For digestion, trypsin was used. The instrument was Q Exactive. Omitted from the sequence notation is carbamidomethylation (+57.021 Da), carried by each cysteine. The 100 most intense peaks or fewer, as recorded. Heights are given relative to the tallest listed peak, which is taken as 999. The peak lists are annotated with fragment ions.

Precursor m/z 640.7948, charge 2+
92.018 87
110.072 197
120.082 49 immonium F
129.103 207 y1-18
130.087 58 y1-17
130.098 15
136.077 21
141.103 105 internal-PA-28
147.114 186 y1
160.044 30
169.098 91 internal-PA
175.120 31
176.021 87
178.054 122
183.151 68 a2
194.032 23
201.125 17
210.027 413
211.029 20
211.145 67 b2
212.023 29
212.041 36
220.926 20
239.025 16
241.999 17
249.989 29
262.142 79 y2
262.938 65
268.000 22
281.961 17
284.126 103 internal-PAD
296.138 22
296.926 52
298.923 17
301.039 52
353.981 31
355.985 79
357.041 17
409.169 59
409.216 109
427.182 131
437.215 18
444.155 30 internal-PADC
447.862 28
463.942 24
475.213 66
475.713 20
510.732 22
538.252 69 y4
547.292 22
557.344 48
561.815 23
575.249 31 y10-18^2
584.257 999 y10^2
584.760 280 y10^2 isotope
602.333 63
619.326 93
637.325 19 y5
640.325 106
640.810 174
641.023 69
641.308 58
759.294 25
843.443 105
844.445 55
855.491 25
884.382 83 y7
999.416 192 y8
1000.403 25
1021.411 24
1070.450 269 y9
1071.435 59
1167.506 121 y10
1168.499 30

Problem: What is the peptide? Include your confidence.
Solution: IPADCSVEFDK
Estimated confidence: 0.99
Other possibilities: none

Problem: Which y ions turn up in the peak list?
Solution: y1, y2, y4, y5, y7, y8, y9 and y10.

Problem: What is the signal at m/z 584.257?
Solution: That peak, m/z 584.257, is y10^2: the last 10 residues (PADCSVEFDK), charge 2+.

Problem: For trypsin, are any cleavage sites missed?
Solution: None present.

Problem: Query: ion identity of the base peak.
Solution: The signal at m/z 584.257 is annotated y10^2: the last 10 residues (PADCSVEFDK), charge 2+.